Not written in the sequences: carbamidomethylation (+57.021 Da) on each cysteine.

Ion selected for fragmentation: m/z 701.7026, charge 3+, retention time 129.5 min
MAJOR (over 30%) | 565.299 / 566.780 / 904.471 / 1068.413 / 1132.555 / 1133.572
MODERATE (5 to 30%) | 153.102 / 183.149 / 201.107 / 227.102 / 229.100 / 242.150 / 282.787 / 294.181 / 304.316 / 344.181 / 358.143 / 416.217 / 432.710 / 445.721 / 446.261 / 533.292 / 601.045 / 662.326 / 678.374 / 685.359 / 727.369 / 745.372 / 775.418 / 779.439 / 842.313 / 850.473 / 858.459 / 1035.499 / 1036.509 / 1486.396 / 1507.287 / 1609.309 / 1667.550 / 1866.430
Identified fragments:
201.107: int. PM-CO
229.100: int. PM
242.150: int. LQ
344.181: int. TEL
358.143: int. PME
416.217: b4
446.261: y4
533.292: y5
566.780: y10++
727.369: b7-H2O
745.372: b7
775.418: y7
858.459: b8
904.471: y8
1035.499: y9
1132.555: y10
Likeliest peptide: SSLQVTELLPMEIESGLEK, almost certain
Formula: C91H155N21O33S
Precursor mass error: +2.0 ppm
Intensity explained: 49%
Protein match: Complex I assembly factor TIMMDC1, mitochondrial (Timmdc1, Q8BUY5)
Observed mass: 2102.086 Da
Residues whose order the peaks leave open: S1-Q4, V5-E7, I13-E14, G16-K19

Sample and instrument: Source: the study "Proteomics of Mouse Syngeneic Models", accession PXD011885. The biological material was derived from Mus musculus. Recorded for this sample: strain: MC38; tumor type: colorectal cancer; extract: membrane-enriched fraction. Digested with trypsin. For these measurements the instrument was Q Exactive and fragmentation was done by HCD.